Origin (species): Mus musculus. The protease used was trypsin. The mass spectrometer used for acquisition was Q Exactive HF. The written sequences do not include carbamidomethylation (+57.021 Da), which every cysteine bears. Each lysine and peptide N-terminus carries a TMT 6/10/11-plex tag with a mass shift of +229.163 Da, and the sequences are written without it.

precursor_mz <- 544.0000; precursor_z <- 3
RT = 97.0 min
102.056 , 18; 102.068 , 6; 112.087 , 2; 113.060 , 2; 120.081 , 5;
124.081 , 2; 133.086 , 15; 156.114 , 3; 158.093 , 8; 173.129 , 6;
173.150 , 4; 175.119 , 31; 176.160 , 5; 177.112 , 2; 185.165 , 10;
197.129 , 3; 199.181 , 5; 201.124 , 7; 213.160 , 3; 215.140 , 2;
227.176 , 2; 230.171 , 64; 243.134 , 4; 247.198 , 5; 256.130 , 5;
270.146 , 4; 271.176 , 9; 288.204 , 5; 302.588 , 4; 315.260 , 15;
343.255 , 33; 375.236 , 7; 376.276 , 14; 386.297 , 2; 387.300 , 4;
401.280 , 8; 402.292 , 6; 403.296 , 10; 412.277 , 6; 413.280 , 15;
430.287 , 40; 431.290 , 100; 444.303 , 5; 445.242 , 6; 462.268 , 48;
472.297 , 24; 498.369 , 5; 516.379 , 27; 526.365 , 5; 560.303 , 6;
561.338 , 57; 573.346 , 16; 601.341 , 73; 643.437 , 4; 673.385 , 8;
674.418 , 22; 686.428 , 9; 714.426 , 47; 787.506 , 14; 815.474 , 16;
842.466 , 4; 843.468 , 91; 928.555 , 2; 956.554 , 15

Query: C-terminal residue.
It is arginine (R).

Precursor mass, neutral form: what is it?
In daltons, 1628.978, from (m/z − 1.00728) × 3.

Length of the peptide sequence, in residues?
The peptide has 12 residues.

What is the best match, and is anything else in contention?
LEELELLVSSLR (confidence 90%)

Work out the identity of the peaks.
{"immonium E": 102.056, "immonium R-NH3": 112.087, "y1-NH3": 158.093, "internal SL-CO": 173.129, "y1": 175.119, "internal LV-CO": 185.165, "internal LL-CO": 199.181, "internal SL": 201.124, "internal LV": 213.160, "internal EL-CO": 215.140, "internal LL": 227.176, "tag ion": 230.171, "internal EL": 243.134, "y2-NH3": 271.176, "y2": 288.204, "a1": 315.260, "b1": 343.255, "y3": 375.236, "internal LLVS": 413.280, "a2": 444.303, "y4-NH3": 445.242, "y4": 462.268, "b2": 472.297, "y5": 561.338, "a3": 573.346, "b3": 601.341, "y6": 674.418, "a4": 686.428, "b4": 714.426, "y7": 787.506, "a5": 815.474, "b5": 843.468, "a6": 928.555, "b6": 956.554}

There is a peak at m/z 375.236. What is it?
The ion y3 accounts for m/z 375.236: the last 3 residues (SLR), charge 1+.

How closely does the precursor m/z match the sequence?
We calculate m/z 543.9923, so the error is +14.1 ppm.